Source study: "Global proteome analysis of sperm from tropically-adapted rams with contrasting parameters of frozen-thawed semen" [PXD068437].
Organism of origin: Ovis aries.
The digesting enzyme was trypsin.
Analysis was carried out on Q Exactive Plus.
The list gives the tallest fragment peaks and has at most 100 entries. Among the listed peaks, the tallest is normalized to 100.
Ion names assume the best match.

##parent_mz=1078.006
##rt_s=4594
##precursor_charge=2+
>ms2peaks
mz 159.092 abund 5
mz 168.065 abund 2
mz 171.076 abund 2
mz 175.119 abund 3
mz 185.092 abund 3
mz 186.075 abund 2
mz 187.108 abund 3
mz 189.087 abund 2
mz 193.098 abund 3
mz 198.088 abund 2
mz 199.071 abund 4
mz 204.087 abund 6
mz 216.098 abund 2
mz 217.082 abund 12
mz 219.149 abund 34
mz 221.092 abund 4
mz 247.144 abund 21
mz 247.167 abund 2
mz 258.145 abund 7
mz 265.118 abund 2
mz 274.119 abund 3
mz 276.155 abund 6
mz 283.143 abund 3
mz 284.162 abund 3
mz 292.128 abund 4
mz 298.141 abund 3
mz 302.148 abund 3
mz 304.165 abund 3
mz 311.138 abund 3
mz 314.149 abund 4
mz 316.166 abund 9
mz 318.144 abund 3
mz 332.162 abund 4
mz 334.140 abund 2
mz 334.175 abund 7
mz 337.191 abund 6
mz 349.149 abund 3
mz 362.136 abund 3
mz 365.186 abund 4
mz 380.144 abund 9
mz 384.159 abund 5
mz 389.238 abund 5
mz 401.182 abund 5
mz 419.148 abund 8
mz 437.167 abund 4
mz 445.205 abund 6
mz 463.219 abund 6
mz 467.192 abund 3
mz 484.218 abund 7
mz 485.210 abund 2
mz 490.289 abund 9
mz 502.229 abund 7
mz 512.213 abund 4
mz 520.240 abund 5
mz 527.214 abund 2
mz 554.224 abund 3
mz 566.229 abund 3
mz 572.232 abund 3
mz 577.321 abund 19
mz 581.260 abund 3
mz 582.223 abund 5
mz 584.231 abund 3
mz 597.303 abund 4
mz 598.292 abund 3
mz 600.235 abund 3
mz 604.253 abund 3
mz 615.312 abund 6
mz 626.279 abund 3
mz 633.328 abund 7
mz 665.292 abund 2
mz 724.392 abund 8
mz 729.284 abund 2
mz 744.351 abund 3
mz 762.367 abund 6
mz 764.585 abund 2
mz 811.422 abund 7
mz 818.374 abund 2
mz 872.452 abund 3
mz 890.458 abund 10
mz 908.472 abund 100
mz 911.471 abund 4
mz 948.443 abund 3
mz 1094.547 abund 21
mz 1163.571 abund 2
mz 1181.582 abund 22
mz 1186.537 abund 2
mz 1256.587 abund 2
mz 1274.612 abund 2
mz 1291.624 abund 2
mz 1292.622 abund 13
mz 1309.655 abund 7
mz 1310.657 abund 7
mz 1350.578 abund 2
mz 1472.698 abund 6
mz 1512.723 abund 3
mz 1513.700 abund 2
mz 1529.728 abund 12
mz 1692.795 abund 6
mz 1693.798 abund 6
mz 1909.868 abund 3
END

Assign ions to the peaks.
159.092: W immonium, 171.076: int. ST-18, 185.092: int. PS, 187.108: int. VS, 189.087: int. ST, 193.098: int. YG-28, 198.088: int. QS-18, 199.071: int. SE-18, 216.098: int. QS, 217.082: int. SE, 219.149: a2, 221.092: int. YG, 247.144: b2, 258.145: y2-18, 274.119: int. SW, 276.155: y2, 292.128: int. YQ, 314.149: int. PSF-18, 316.166: b3-18, 332.162: int. PSF, 334.175: b3, 349.149: int. GYQ, 362.136: int. SEY-18, 380.144: int. SEY, 389.238: y3, 437.167: int. SEYG, 445.205: b4-18, 463.219: b4, 490.289: y4, 512.213: int. YGYQ, 520.240: int. PSFST, 577.321: y5, 626.279: b5, 633.328: int. PSFSTL, 665.292: b6-18, 724.392: y6, 811.422: y7, 890.458: y8-18, 908.472: y8, 1094.547: y9, 1163.571: y10-18, 1181.582: y10, 1291.624: y11-18, 1292.622: y11-17, 1309.655: y11, 1310.657: y11 isotope, 1472.698: y12, 1512.723: y13-17, 1529.728: y13, 1692.795: y14, 1693.798: y14 isotope

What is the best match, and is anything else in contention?
1) FVSEYGYQSWPSFSTLEK (0.99)